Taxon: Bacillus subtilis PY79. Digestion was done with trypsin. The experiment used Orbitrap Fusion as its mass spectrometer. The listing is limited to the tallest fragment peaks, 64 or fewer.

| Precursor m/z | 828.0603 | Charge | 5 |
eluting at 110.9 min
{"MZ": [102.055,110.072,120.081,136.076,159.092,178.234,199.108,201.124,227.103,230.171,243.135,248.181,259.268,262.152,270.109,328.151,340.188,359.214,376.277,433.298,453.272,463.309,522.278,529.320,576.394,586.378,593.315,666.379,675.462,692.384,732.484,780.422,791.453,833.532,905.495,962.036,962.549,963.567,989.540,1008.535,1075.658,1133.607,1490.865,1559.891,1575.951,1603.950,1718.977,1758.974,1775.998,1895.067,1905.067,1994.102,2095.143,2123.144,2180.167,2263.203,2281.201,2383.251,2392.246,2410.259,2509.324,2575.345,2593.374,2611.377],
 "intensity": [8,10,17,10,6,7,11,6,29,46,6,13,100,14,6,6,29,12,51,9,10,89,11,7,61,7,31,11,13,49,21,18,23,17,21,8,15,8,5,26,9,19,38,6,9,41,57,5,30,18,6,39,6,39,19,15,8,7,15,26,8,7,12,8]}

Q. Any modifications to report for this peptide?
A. Yes. Reportable: a TMT 6/10/11-plex tag on the N-terminus, a TMT 6/10/11-plex tag on K9 and a TMT 6/10/11-plex tag on K32.

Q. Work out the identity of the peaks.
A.
m/z 102.055: imm. E
m/z 120.081: imm. F
m/z 136.076: imm. Y
m/z 199.108: TP internal
m/z 201.124: VT internal
m/z 227.103: PE internal
m/z 230.171: cleaved tag
m/z 243.135: EL internal
m/z 328.151: TPE internal
m/z 340.188: PEL internal
m/z 359.214: b1
m/z 376.277: y1
m/z 453.272: PELL internal
m/z 463.309: y2
m/z 522.278: b2
m/z 576.394: y3
m/z 586.378: LDK[TMT6plex] internal
m/z 593.315: b3
m/z 675.462: y4
m/z 692.384: b4
m/z 732.484: y5
m/z 791.453: b5
m/z 833.532: y6
m/z 905.495: b6
m/z 1075.658: y8
m/z 1133.607: b8
m/z 1490.865: b9
m/z 1575.951: a10
m/z 1603.950: b10
m/z 1905.067: b13-NH3
m/z 2263.203: b17-NH3
m/z 2392.246: b18-NH3

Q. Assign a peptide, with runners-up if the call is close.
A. [TMT6plex]-EYAVVNLDK[TMT6plex]LNGFAEGTEVTPELLLETGVISK[TMT6plex] (confidence 90%)

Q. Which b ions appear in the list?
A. b1, b2, b3, b4, b5, b6, b8, b9 and b10.

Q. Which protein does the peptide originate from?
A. Large ribosomal subunit protein uL15 (rplO, P19946), residues 73 to 104.

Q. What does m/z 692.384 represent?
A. Identity of m/z 692.384: b4 - the first 4 residues (EYAV), charge 1+.

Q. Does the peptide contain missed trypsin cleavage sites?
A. Number missed: 1, directly after K9.